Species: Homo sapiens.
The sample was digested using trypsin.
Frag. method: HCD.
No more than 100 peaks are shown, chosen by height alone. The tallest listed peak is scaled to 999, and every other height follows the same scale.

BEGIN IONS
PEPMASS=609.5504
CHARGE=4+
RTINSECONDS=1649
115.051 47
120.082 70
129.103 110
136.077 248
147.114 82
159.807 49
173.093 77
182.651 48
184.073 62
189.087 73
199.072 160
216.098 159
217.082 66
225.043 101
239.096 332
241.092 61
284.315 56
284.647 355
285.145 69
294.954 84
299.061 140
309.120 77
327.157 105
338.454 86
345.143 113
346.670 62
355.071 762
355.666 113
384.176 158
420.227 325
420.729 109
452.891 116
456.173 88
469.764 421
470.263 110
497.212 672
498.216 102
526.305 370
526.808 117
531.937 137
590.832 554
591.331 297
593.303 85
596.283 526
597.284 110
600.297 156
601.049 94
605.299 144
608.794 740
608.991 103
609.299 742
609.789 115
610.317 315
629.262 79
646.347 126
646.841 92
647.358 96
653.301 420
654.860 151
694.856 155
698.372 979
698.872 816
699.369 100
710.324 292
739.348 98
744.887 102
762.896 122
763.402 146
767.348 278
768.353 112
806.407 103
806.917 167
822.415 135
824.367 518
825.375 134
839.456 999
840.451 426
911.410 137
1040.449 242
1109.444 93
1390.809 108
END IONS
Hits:
* (-17.03)-QRNDVGGGGSESQELVPRPGGNNK (99%)
Intensity explained: 62%
Bonds covered: 14 of 23
Organism: Homo sapiens
Observed mass: 2434.172 Da
Order taken from the database: Q1-D4, P17-N23
Fragment assignments: 115.05: int(GG), 129.10: y1-H2O, 147.11: y1, 189.09: int(SE-CO), 199.07: int(SE-H2O), 216.10: int(SQ), 217.08: int(SE), 327.16: b6^2+, 345.14: int(ESQ), 355.67: b7^2+, 384.18: b8^2+, 420.23: y8^2+, 420.73: y8^2+ M+1, 469.76: y9^2+, 470.26: int(QELV), 497.21: b4, 498.22: b4 M+1, 526.31: y10^2+, 526.81: y10^2+ M+1, 590.83: y11^2+, 591.33: y11^2+ M+1, 596.28: b5, 597.28: b5 M+1, 605.30: precursor-NH3^4+, 646.35: y12-NH3^2+, 653.30: b6, 654.86: y12^2+, 698.37: y13^2+, 698.87: y13^2+ M+1, 699.37: y13^2+ M+2, 710.32: b7, 739.35: a8, 762.90: y14^2+, 763.40: y14^2+ M+1, 767.35: b8, 768.35: b8 M+1, 806.41: y15^2+, 822.42: y8-NH3, 824.37: b9, 825.38: b9 M+1, 839.46: y8, 911.41: b10, 1040.45: b11